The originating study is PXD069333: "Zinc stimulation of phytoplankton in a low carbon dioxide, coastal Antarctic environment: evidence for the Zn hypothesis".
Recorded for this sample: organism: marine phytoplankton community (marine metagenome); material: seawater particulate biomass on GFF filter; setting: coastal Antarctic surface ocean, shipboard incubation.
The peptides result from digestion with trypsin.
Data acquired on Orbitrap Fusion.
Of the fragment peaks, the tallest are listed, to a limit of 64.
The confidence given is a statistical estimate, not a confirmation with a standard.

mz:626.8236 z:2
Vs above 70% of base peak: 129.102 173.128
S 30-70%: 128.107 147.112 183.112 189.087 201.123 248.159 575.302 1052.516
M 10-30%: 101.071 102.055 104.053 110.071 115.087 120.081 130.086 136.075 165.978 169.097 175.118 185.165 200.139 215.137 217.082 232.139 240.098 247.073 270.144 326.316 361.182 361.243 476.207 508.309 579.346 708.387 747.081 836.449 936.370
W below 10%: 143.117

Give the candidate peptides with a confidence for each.
VTSEQEAFITK [confident]

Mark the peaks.
147.112 is y1 +K, 248.159 is y2 +T, 361.243 is y3 +I, 508.309 is y4 +F, 579.346 is y5 +A, 708.387 is y6 +E, 836.449 is y7 +Q, 1052.516 is y9 +SE, 201.123 is b2 +VT, 129.102 is y1-H2O, 130.086 is y1-NH3, 183.112 is b2-H2O, 270.144 is b3-H2O, 173.128 is a2, 189.087 is internal TS, 215.137 is internal IT, 217.082 is internal SE, 101.071 is Q immonium, 102.055 is E immonium, 120.081 is F immonium

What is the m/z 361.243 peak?
The signal at m/z 361.243 corresponds to y3, namely the last 3 residues (ITK), charge 1+.

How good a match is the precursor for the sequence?
The theoretical m/z is 626.8246, which gives an error of -1.6 ppm.